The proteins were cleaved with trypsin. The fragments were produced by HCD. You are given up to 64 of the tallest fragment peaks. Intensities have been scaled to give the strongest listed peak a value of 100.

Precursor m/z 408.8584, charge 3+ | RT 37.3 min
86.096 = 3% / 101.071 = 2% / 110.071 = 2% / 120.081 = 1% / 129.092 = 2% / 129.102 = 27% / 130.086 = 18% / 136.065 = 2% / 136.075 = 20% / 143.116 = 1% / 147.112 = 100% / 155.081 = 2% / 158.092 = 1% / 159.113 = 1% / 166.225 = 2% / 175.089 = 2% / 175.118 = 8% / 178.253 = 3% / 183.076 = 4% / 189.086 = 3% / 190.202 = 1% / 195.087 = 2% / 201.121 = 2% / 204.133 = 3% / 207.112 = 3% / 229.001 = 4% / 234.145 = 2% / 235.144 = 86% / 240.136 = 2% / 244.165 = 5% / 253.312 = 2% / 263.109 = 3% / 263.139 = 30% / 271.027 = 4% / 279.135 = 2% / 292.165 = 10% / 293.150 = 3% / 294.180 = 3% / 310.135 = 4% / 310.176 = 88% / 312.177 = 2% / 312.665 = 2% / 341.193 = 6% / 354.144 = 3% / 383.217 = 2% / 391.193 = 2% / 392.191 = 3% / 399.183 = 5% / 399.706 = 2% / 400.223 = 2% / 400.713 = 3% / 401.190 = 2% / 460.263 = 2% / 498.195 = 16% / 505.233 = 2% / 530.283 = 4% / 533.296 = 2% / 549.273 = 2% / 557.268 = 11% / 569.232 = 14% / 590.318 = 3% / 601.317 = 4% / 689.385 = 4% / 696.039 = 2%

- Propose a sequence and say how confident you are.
  [Gln->pyro-Glu]-QRDDAVSEHGK
Reliability: confident, 99%

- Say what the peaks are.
  101.071 [imm Q], 110.071 [imm H], 129.102 [y1-H2O], 130.086 [y1-NH3], 147.112 [y1], 204.133 [y2], 279.135 [y5(2+)], 341.193 [y3], 498.195 [b4], 557.268 [y5], 569.232 [b5]